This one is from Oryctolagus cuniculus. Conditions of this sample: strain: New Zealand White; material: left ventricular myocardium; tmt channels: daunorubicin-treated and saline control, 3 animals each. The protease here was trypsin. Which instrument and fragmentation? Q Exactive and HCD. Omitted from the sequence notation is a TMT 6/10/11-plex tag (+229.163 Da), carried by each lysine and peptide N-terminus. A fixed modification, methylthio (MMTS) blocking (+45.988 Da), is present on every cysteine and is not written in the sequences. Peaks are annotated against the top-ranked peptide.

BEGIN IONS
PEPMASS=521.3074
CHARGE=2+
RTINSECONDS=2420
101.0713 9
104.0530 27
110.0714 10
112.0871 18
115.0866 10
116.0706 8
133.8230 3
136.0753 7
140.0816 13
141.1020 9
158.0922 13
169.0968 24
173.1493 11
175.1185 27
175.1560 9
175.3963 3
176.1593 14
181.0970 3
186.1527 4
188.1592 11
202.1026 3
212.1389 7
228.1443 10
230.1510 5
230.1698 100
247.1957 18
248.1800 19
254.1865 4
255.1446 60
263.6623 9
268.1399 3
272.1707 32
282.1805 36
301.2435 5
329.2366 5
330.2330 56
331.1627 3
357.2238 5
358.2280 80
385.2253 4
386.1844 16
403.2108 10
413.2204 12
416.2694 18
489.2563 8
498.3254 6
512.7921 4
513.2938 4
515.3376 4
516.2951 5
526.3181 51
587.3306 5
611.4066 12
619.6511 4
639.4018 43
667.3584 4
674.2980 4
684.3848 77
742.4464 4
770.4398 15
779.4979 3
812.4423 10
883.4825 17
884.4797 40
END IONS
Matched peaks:
| m/z | ion |
|---|---|
| 175.1185 | y1 |
| 272.1707 | y2 |
| 403.2108 | y3 |
| 516.2951 | y4 |
| 587.3306 | y5 |
| 684.3848 | y6 |
| 358.2280 | b1 |
| 526.3181 | b3 |
| 639.4018 | b4 |
| 770.4398 | b5 |
| 158.0922 | y1-NH3 |
| 255.1446 | y2-NH3 |
| 386.1844 | y3-NH3 |
| 667.3584 | y6-NH3 |
| 330.2330 | a1 |
| 498.3254 | a3 |
| 611.4066 | a4 |
| 742.4464 | a5 |
| 512.7921 | p-NH3 2+ |
| 141.1020 | PA-CO internal |
| 169.0968 | PA internal |
| 282.1805 | PAI internal |
| 413.2204 | PAIM internal |
| 101.0713 | immonium Q |
| 104.0530 | immonium M |
| 112.0871 | immonium R-NH3 |
| 230.1698 | intact tag |
| 513.2938 | p-NH3 2+ iso1 |
Peptide candidates:
1) QPAIMPR (prob. 99%)
Mods: only the fixed ones
Calculated monoisotopic mass: 1040.6004 Da
Precursor error: -0.1 ppm
Intensity explained: 71%
Bond coverage: 6 of 6
Source protein: Heteroous nuclear ribonucleoprotein L (HNRNPL, G1U3I5)
Protein's organism: Oryctolagus cuniculus
Order not shown by the fragments: none